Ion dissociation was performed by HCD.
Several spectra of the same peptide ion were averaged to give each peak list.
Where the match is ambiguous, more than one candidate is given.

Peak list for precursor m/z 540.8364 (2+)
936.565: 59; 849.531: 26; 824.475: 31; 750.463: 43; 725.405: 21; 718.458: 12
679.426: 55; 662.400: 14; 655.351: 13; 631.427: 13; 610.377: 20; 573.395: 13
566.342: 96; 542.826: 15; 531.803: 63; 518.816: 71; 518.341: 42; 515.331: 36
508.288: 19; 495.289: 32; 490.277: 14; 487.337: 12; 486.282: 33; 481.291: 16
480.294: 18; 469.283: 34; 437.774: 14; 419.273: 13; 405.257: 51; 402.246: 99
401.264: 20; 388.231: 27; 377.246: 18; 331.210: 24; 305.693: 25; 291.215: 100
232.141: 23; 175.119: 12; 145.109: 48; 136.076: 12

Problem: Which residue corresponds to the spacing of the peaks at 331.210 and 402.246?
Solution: Gap 71.036: alanine (A), residue mass 71.037.

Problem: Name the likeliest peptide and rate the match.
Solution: [iTRAQ4plex]-SVALFQK[iTRAQ4plex] - confident

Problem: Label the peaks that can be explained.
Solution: 145.11 cleaved tag | 232.14 b1 | 291.22 y1 | 331.21 b2 | 401.26 y2-H2O | 402.25 b3 | 419.27 y2 | 487.34 a4 | 515.33 b4 | 566.34 y3 | 662.40 b5 | 679.43 y4 | 750.46 y5 | 849.53 y6

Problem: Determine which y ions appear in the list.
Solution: y1, y2, y3, y4, y5 and y6.